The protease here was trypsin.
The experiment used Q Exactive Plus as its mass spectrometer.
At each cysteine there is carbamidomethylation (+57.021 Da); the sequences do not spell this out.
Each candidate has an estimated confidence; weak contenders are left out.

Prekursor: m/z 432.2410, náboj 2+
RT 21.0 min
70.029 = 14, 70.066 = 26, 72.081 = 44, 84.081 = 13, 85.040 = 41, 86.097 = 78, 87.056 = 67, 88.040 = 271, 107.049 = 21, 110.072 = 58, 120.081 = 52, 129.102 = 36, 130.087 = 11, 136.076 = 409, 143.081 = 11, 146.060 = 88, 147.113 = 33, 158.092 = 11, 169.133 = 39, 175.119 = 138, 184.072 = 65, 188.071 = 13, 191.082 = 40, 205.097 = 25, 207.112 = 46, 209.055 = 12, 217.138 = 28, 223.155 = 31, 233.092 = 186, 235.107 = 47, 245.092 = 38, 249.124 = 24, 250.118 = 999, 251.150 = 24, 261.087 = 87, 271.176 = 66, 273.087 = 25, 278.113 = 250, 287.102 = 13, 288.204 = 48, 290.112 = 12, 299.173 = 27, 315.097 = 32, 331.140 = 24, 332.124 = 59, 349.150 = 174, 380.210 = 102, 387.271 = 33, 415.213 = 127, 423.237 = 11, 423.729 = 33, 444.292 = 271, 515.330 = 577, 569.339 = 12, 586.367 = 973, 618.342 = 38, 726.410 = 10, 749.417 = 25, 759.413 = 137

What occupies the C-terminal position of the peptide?
R = arginine.

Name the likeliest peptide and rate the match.
NYAAGVLR, probability 99%

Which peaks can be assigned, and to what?
175.119 y1; 288.204 y2; 387.271 y3; 444.292 y4; 515.330 y5; 586.367 y6; 278.113 b2; 349.150 b3; 158.092 y1-NH3; 271.176 y2-NH3; 569.339 y6-NH3; 261.087 b2-NH3; 331.140 b3-H2O; 332.124 b3-NH3; 87.056 a1; 250.118 a2; 423.237 precursor-H2O(2+); 423.729 precursor-NH3(2+); 143.081 int AA; 207.112 int YA-CO; 235.107 int YA; 299.173 int AAGV; 72.081 imm. V; 86.097 imm. L/I; 136.076 imm. Y